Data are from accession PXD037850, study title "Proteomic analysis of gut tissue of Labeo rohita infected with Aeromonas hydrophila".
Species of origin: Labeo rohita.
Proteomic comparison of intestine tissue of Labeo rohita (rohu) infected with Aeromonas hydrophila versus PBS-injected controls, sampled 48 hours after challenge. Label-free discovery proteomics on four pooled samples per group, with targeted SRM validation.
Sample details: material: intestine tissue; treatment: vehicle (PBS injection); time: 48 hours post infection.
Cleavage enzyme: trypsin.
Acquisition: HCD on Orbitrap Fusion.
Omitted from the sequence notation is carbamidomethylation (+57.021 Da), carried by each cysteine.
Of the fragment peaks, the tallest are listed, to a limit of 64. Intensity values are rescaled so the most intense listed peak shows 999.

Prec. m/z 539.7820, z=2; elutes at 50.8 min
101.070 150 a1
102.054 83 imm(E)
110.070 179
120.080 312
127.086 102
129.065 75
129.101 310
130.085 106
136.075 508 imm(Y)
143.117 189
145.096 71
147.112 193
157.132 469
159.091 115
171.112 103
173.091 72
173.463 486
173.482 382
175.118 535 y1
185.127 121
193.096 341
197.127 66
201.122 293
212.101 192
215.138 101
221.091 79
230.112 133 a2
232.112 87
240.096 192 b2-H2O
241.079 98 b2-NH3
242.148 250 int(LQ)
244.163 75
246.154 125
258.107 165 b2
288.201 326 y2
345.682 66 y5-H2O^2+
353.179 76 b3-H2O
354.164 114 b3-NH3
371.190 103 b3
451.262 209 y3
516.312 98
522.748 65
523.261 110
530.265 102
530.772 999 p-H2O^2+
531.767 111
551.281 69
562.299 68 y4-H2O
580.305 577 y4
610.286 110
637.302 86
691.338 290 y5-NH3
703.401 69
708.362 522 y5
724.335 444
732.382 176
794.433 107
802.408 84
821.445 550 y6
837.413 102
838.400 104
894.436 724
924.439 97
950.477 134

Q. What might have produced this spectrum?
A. {"QELQEYLR": 0.99}